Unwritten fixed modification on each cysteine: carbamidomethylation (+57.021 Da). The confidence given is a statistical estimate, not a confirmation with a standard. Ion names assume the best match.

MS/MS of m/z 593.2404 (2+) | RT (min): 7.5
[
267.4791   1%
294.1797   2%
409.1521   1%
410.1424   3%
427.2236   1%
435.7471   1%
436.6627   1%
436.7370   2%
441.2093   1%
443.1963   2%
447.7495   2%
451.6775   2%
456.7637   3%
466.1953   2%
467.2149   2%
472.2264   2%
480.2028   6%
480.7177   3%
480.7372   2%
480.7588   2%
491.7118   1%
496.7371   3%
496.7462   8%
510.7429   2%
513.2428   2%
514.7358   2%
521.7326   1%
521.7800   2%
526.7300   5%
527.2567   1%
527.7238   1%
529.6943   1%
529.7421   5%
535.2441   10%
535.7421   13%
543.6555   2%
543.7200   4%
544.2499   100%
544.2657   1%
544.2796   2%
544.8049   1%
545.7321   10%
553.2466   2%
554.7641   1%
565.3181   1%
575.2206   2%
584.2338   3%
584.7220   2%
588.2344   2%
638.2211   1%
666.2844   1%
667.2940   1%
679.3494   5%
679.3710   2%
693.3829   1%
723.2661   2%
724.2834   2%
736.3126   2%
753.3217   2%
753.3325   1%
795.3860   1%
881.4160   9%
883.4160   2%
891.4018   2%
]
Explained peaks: 294.1797 y(2) +FK | 565.3181 y(4) +DR | 679.3494 y(5) +N | 881.4160 y(7) +SD | 441.2093 y(7)++ | 409.1521 b(4)-H3PO4 | 638.2211 b(6)-H3PO4 | 544.2499 precursor-H3PO4++ | 584.2338 precursor-H2O++ | 584.7220 precursor-NH3++
Candidate: S(ph)HSDNDRFK, almost certain, 99%
PTMs: phosphorylation on S1
Bond coverage: 4 of 8
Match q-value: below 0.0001
Protein match: Serine/arginine-rich splicing factor 10 (SRSF10, O75494)
Location: 158-166
Species: Homo sapiens

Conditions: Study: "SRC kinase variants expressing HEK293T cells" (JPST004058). The analysed material came from Homo sapiens. The sample: strain: HEK293T; material: cell lysate; extract: TiO2 phosphopeptide enrichment. Digestion of the proteins employed trypsin.